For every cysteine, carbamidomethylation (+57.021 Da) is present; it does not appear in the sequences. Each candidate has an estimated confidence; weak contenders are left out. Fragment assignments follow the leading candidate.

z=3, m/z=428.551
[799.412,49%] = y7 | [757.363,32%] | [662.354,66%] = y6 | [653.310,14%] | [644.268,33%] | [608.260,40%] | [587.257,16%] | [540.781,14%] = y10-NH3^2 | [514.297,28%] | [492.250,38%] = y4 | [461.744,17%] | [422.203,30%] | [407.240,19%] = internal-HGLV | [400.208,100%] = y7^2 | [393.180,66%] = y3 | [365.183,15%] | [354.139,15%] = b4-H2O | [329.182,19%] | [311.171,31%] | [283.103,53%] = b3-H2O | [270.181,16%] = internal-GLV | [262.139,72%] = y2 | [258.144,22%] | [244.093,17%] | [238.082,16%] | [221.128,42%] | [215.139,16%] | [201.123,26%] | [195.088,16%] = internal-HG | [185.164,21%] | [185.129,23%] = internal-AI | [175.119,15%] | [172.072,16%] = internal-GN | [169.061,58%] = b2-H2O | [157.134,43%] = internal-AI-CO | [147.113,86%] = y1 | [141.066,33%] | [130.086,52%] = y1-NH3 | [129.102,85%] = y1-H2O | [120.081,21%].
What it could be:
1) EGNAIHGLVMDK, 0.99
Elemental formula: C54H90N16O18S | Neutral mass: 1282.631 Da | Stretches of unproven order: E1-I5, G7-L8

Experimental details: The peptides result from digestion with trypsin. Spectra were acquired by HCD fragmentation; the instrument was Orbitrap Exploris 480.